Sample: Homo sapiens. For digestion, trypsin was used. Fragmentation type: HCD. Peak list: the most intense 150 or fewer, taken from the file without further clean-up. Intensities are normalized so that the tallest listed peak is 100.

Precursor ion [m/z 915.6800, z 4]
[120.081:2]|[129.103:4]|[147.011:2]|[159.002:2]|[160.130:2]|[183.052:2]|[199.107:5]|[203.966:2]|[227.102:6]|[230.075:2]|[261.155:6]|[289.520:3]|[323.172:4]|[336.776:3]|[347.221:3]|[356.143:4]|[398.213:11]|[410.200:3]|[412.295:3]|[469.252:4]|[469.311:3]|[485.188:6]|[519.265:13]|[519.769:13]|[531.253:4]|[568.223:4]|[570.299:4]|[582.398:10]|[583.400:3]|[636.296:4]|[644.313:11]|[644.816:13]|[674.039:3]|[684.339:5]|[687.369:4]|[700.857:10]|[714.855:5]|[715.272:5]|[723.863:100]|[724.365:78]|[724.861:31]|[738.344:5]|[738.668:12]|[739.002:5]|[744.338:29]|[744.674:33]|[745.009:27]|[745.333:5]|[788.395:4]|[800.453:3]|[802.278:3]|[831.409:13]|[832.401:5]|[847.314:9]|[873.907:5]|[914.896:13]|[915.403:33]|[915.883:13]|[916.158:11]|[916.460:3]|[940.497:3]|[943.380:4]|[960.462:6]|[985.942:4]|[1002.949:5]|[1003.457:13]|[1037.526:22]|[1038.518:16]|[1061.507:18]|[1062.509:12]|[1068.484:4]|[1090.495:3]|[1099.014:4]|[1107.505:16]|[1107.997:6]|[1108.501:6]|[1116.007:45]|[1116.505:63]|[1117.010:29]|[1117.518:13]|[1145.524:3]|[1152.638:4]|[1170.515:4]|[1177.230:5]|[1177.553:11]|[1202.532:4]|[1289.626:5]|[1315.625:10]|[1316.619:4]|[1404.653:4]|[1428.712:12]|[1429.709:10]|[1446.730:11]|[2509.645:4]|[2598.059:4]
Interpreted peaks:
- y2+, 261.155
- y3+, 398.213
- y4+, 469.252
- y5+, 570.299
- y6+, 684.339
- y7+, 831.409
- y8+, 960.462
- y9+, 1061.507
- y9++, 531.253
- y11++, 644.816
- y15++, 873.907
- y17++, 1002.949
- y19++, 1116.007
- y19+++, 744.338
- b8+, 847.314
- b11+, 1145.524
- b13+, 1315.625
- b14+, 1428.712
- b14++, 714.855
- y1-H2O+, 129.103
- y11-NH3++, 636.296
- y19-NH3++, 1107.505
- a11+, 1117.518
- PEE internal, 356.143
- LKGL internal, 412.295
- PEEE internal, 485.188
- PEEETE internal, 715.272
- immonium F, 120.081
- y19+++ 13C, 744.674
- y19+++ 13C2, 745.009
- y17++ 13C, 1003.457
- y9+ 13C, 1062.509
- y19-NH3++ 13C, 1107.997
- y19-NH3++ 13C2, 1108.501
- y19++ 13C, 1116.505
- y19++ 13C2, 1117.010
- b13+ 13C, 1316.619
- b14+ 13C, 1429.709
Candidate: MGGEDDELKGLLGLPEEETELDNLTEFNTAHNK with an M+1 precursor (90%)
Calculated mass: 3657.6992 Da; Explained intensity: 46%; Protein: Nuclear inhibitor of protein phosphatase 1 (PPP1R8, Q12972); Location: 143-175; Precursor neutral mass: 3658.691 Da (M+1 peak); Residues whose order the peaks leave open: M1-L8, K9-L11, L12-G13, P15-E16, T19-D22, N23-L24, N32-K33